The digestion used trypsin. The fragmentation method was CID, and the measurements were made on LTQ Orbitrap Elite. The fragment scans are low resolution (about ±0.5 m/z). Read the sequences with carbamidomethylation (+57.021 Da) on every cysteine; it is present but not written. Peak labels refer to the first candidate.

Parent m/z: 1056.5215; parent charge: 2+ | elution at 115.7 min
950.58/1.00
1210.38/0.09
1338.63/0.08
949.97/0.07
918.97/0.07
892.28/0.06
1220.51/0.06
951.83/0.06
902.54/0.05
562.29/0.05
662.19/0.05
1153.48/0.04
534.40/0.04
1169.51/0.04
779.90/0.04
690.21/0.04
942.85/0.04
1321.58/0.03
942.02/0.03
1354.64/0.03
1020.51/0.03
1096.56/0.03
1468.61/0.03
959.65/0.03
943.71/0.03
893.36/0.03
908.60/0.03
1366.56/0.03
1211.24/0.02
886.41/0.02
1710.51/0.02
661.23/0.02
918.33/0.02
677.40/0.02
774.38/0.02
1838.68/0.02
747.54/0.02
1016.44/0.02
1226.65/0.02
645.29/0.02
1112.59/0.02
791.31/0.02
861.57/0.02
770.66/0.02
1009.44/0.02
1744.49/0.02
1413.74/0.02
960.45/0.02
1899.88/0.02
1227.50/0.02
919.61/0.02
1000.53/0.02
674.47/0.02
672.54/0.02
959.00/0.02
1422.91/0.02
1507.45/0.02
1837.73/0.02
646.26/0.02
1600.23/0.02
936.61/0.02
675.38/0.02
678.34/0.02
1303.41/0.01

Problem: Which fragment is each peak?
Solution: 534.40: y4 | 645.29: y5-17 | 661.23: b6 | 662.19: y5 | 791.31: y6 | 892.28: y7 | 893.36: y7 iso1 | 902.54: b8 | 950.58: y17(2+) | 959.65: b9 | 960.45: b9 iso1 | 1016.44: b10 | 1096.56: y9 | 1153.48: y10 | 1210.38: y11 | 1211.24: y11 iso1 | 1220.51: b12 | 1338.63: y12

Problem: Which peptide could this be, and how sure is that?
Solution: VIPGFM[+15.9949]IQGGGFTEQMQQK
Probability correct: 0.99

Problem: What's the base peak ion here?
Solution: The ion y17(2+) accounts for m/z 950.58: the last 17 residues (PGFMIQGGGFTEQMQQK), charge 2+.

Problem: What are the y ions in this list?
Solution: y4, y5, y6, y7, y9, y10, y11, y12 and y17.

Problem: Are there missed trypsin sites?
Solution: No.

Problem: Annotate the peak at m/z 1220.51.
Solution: That peak, m/z 1220.51, is b12: the first 12 residues (VIPGFMIQGGGF), charge 1+.